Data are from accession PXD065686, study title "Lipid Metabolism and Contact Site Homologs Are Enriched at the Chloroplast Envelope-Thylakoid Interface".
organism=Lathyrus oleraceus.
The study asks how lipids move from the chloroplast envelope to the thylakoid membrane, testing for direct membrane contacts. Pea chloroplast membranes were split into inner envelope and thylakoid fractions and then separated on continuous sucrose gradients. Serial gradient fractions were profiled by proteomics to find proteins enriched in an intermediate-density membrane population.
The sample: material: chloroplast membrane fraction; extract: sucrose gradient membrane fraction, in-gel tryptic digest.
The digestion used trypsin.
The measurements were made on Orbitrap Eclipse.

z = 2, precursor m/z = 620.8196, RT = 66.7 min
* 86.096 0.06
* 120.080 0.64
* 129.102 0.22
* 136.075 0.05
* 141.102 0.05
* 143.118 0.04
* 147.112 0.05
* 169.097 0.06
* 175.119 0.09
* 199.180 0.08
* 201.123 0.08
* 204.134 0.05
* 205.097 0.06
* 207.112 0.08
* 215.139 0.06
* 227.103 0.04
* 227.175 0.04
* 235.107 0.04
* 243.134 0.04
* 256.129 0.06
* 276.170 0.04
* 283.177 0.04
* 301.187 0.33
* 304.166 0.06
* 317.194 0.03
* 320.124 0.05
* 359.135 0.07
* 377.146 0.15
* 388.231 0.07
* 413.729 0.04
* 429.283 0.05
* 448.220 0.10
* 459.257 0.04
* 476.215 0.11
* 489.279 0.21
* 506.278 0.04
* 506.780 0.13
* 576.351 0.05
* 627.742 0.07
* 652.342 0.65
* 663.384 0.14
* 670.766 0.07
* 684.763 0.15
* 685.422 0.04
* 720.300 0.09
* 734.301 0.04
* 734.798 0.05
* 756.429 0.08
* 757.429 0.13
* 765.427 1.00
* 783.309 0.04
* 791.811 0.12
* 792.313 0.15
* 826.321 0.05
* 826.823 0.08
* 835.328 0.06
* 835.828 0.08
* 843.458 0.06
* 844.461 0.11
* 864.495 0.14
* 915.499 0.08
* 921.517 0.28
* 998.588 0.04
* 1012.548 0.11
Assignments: {"175.12": "y1 +R", "317.19": "y3 +AA", "388.23": "y4 +A", "489.28": "y5 +T", "652.34": "y6 +Y", "765.43": "y7 +L", "864.50": "y8 +V", "921.52": "y9 +G", "320.12": "b3 +GDF", "377.15": "b4 +G", "476.22": "b5 +V", "359.14": "b4-H2O", "448.22": "a5", "205.10": "int. FG", "304.17": "int. FGV", "86.10": "immonium L/I", "120.08": "immonium F", "136.08": "immonium Y"}
Suggested sequence: GDFGVLYTAAAR
Assignment confidence: 99%
Formula: C56H85N15O17; Calculated mass: 1239.6248 Da; Share of listed intensity explained: 52%; Backbone bonds with an ion: 8 of 11; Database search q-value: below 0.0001; Protein: Amine oxidase domain-containing protein (KIW84_040008, A0A9D4X8V3); Residues: 211-222; Observed mass: 1239.625 Da